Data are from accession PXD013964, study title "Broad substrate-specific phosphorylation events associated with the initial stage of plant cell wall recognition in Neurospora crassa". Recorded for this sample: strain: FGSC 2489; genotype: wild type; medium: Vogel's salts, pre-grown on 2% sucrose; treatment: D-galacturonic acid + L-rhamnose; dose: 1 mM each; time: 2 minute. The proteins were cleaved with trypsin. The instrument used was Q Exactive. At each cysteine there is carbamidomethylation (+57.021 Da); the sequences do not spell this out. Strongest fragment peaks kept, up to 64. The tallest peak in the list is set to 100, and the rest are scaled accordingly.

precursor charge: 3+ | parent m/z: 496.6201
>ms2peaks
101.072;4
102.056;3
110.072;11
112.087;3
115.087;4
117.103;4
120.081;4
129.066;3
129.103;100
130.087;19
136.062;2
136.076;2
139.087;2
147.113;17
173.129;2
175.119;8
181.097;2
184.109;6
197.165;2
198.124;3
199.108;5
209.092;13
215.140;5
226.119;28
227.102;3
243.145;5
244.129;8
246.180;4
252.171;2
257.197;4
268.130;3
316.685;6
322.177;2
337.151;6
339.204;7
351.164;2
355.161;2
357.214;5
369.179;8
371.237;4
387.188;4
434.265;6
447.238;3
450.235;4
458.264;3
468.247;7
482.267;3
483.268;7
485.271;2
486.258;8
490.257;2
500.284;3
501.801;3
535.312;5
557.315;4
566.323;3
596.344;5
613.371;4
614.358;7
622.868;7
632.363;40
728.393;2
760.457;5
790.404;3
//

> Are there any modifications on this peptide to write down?
Modifications to report: none.

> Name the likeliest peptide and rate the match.
* DKLENKKPTSTVK (99%)

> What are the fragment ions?
y1 = 147.113 | y2 = 246.180 | y4 = 434.265 | y5 = 535.312 | y6 = 632.363 | y6^2 = 316.685 | y7 = 760.457 | y9^2 = 501.801 | y10^2 = 566.323 | y11^2 = 622.868 | b2 = 244.129 | b3 = 357.214 | b4 = 486.258 | b6 = 728.393 | y1-18 = 129.103 | y1-17 = 130.087 | y6-18 = 614.358 | y10-18^2 = 557.315 | b2-18 = 226.119 | b2-17 = 227.102 | b3-18 = 339.204 | b4-18 = 468.247 | a4 = 458.264 | PT-18 internal = 181.097 | PT internal = 199.108 | NK internal = 243.145 | KK internal = 257.197 | PTST internal = 387.188 | KLEN internal = 485.271 | ENKK internal = 500.284 | immonium E = 102.056